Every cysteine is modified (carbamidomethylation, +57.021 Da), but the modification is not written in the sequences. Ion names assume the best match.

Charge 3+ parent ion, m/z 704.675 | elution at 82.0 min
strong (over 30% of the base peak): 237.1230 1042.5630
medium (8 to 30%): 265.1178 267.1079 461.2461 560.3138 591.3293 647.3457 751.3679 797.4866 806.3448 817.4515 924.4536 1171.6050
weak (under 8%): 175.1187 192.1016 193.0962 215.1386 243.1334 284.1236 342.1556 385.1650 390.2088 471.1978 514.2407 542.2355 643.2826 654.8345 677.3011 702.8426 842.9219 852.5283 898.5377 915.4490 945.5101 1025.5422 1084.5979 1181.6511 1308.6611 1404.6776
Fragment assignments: 175.12 is y1 +R | 390.21 is y3 +TN | 461.25 is y4 +A | 560.31 is y5 +V | 647.35 is y6 +S | 817.45 is y8 +GL | 945.51 is y10 +GA | 1042.56 is y11 +P | 1171.61 is y12 +E | 1308.66 is y13 +H | 654.83 is y13(2+) | 842.92 is y17(2+) | 924.45 is y18(2+) +Y | 265.12 is b2 +TY | 1025.54 is y11-NH3 | 915.45 is y18-H2O(2+) | 237.12 is a2 | 267.11 is int. HE | 284.12 is int. EPG | 342.16 is int. GFH | 471.20 is int. GFHE
Match: TYYTAGFHEPGAGLSVATNR
Probability: 0.99
Formula: C94H138N26O30 | Explained intensity: 70% | Bonds covered: 12 of 19 | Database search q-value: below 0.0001 | From protein: Bacterial extracellular solute-binding protein, family 7 (SPO2573, Q5LQB9) | Taxon: Ruegeria pomeroyi | Observed mass: 2111.003 Da

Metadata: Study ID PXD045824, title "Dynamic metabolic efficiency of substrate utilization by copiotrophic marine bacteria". Species in the dataset: Alteromonas macleodii and Ruegeria pomeroyi DSS-3. Experimental condition: strain: DSS-3; material: cells; medium: acetate. Cleavage enzyme: trypsin. Note that the instrument was Orbitrap Fusion.